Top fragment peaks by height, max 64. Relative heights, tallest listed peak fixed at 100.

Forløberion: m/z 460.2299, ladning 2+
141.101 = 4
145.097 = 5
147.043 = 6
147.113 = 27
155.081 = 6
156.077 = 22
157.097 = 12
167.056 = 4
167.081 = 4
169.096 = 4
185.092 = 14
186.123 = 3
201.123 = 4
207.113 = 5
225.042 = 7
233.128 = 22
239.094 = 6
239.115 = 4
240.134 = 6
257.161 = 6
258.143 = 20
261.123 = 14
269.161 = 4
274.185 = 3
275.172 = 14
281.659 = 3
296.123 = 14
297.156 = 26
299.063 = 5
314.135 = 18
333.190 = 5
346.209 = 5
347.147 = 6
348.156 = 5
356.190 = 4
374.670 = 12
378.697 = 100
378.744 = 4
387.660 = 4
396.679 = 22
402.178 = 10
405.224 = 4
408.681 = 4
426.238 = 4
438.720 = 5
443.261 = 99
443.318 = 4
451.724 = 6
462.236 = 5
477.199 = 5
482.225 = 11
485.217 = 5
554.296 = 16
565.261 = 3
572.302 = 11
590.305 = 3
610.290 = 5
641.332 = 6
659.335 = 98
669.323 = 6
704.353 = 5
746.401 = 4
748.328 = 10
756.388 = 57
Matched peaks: 147.113 -> y1; 275.172 -> y2; 346.209 -> y3; 443.261 -> y4; 572.302 -> y5; 659.335 -> y6; 756.388 -> y7; 378.697 -> y7^2; 261.123 -> b2; 348.156 -> b3; 477.199 -> b4; 257.161 -> y2-H2O; 258.143 -> y2-NH3; 426.238 -> y4-NH3; 554.296 -> y5-H2O; 233.128 -> a2; 141.101 -> internal-PA-CO; 157.097 -> internal-PS-CO; 167.081 -> internal-PS-H2O; 169.096 -> internal-PA; 185.092 -> internal-PS; 296.123 -> internal-PSE-H2O; 297.156 -> internal-PAQ; 314.135 -> internal-PSE; 482.225 -> internal-PSEPA
First choice: YPSEPAQK
Match confidence: secure
Alternative assignments: nothing close
Modified residues: none | Formula: C41H62N10O14 | Mass error: +0.6 ppm | Matched intensity: 72% | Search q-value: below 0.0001 | Protein: Peptidase M16 (B9G79_13250, A0A1Z3NAJ0) | Residues: 269-276 | Residues whose order the peaks leave open: none

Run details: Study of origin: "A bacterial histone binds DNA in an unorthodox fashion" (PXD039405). Recorded for this sample: organism: Bdellovibrio bacteriovorus; material: cells; extract: whole cell extract; method: Q Exactive, HCD, 120 min gradient. The protease here was trypsin. Spectra were acquired by HCD fragmentation.